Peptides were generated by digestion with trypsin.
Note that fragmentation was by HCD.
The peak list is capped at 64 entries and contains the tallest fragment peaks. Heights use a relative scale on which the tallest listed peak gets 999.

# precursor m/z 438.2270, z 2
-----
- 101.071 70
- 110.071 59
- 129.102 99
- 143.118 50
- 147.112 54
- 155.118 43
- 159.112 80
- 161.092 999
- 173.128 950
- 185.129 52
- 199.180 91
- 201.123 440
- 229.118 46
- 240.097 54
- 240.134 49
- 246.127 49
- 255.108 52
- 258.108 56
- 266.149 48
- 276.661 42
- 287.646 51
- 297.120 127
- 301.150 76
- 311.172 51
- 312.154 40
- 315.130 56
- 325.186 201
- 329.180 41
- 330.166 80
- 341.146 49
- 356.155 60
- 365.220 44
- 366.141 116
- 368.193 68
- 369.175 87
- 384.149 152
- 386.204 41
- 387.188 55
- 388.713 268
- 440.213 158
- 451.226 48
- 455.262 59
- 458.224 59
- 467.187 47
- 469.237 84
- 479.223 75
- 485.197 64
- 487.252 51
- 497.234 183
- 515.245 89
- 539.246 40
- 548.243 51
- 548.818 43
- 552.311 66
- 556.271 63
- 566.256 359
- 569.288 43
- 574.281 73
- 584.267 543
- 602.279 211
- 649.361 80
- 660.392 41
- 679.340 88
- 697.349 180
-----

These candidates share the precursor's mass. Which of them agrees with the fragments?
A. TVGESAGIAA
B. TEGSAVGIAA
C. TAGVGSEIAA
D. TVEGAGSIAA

D
The b and y ion matches total 4 for A, 2 for B, 4 for C and 7 for D.

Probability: 99%
Fragment ions: 161.092: y2 | 173.128: a2 | 584.267: b7-H2O | 201.123: b2 | 602.279: b7 | 497.234: b6-H2O | 697.349: b8-H2O | 440.213: b5-H2O | 515.245: b6 | 369.175: b4-H2O | 330.166: b3 | 574.281: a7 | 458.224: b5 | 258.108: internal EGA | 315.130: internal EGAG | 387.188: b4 | 240.097: internal EGA-H2O | 185.129: internal IA | 487.252: a6 | 229.118: internal VE | 329.180: internal AGSI | 312.154: b3-H2O